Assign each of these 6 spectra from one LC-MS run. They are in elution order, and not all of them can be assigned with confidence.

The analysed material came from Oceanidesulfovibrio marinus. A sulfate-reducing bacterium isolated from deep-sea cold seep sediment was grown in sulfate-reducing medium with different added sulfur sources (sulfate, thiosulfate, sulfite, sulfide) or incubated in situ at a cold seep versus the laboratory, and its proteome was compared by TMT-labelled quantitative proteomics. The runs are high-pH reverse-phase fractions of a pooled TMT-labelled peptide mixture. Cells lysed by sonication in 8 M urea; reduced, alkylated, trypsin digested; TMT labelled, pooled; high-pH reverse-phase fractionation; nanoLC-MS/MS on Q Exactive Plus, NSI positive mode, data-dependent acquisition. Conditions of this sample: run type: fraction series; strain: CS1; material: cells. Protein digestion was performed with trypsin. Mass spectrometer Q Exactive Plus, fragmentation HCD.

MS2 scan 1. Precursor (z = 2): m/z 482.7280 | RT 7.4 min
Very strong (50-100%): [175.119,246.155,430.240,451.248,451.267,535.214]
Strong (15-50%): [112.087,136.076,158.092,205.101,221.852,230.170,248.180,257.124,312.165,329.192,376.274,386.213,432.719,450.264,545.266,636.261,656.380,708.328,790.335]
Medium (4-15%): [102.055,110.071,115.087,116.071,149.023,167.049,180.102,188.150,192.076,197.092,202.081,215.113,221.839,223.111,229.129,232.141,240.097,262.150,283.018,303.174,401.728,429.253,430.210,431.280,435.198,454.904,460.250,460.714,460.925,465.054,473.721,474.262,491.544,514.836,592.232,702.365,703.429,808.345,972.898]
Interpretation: no peptide assigned

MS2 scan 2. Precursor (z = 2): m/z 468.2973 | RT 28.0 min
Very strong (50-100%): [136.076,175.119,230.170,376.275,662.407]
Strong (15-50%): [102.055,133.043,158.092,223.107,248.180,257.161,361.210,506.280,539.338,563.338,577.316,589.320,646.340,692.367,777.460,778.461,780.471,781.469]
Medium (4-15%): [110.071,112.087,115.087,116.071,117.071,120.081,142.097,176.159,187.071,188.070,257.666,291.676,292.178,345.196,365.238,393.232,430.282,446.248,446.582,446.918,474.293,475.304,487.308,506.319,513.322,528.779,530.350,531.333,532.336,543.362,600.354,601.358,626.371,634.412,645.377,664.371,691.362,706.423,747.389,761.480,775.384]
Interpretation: no confident match

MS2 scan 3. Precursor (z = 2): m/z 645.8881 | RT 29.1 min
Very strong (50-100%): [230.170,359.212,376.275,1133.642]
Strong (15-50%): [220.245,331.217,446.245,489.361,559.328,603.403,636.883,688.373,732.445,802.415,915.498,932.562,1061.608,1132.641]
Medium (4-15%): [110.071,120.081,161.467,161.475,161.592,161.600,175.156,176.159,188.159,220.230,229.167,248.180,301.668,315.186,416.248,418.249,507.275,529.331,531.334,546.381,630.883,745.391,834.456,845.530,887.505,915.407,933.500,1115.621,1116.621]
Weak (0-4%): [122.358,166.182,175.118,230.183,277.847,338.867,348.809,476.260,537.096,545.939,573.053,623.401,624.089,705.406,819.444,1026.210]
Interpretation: (tmt)-ESLENLK(tmt)
Conf.: 85%
Matched intensity: 55%; Order not shown by the fragments: none
Peaks accounted for: 230.170 [tag ion], 331.217 [a1], 359.212 [b1], 376.275 [y1], 418.249 [a2], 446.245 [b2], 489.361 [y2], 531.334 [a3], 559.328 [b3], 603.403 [y3], 636.883 [precursor-18^2+], 688.373 [b4], 732.445 [y4], 802.415 [b5], 845.530 [y5], 887.505 [a6], 915.498 [b6], 932.562 [y6]

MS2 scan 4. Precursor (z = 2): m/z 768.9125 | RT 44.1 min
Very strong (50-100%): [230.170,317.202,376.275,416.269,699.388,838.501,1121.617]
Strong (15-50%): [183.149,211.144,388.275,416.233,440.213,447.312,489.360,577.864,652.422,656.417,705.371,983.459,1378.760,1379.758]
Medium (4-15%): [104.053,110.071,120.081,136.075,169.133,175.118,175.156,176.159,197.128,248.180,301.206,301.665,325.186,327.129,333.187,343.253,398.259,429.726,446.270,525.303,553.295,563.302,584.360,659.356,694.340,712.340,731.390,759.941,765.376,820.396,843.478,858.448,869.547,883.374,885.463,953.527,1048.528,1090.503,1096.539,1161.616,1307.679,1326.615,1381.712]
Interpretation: no peptide assigned

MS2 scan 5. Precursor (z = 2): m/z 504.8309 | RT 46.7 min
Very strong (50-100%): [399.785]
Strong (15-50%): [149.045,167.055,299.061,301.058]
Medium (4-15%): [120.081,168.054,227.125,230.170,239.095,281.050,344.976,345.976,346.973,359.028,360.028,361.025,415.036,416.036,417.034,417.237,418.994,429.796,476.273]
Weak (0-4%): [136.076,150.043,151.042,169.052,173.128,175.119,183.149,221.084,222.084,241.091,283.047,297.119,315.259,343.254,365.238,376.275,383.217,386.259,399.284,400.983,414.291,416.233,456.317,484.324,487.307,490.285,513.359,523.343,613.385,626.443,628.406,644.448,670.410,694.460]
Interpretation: unidentified

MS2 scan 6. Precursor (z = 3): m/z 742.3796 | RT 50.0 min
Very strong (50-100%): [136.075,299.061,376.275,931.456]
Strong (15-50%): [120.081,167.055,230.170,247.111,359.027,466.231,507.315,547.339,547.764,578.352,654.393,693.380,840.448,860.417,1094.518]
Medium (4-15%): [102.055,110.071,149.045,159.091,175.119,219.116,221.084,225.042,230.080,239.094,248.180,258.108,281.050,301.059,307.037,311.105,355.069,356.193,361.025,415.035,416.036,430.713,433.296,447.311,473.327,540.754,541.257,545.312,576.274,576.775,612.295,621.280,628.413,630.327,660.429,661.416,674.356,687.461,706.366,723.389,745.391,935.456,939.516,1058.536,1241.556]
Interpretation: unknown